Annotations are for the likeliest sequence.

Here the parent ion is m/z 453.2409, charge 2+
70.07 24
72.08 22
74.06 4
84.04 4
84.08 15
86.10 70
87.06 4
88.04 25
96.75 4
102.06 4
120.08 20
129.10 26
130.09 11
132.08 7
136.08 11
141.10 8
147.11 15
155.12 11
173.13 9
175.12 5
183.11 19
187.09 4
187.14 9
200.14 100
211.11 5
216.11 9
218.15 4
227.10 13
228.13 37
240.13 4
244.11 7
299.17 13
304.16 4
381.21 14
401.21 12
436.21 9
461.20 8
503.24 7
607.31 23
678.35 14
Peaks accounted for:
147.11: y1 +K
218.15: y2 +A
381.21: y3 +Y
607.31: y5 +PE
304.16: y5^2+
678.35: y6 +A
228.13: b2 +NL
299.17: b3 +A
129.10: y1-H2O
130.09: y1-NH3
211.11: b2-NH3
87.06: a1
200.14: a2
227.10: int(PE)
461.20: int(APEY)
70.07: imm P
84.04: imm E-H2O
84.08: imm K-NH3
86.10: imm L/I
102.06: imm E
136.08: imm Y
Peptide candidates:
#1 NLAPEYAK (prob. 99%)
Elemental formula: C41H64N10O13
Calculated mass: 904.4654 Da
Explained intensity: 68%
From protein: Protein disulfide-isomerase (TRIADDRAFT_52862, B3RMN2)

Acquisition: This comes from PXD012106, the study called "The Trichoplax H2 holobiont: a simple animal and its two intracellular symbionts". The sample originates from Trichoplax sp. H2. Sample details: material: whole animals. enzyme=trypsin. Run on Q Exactive, fragmented with HCD.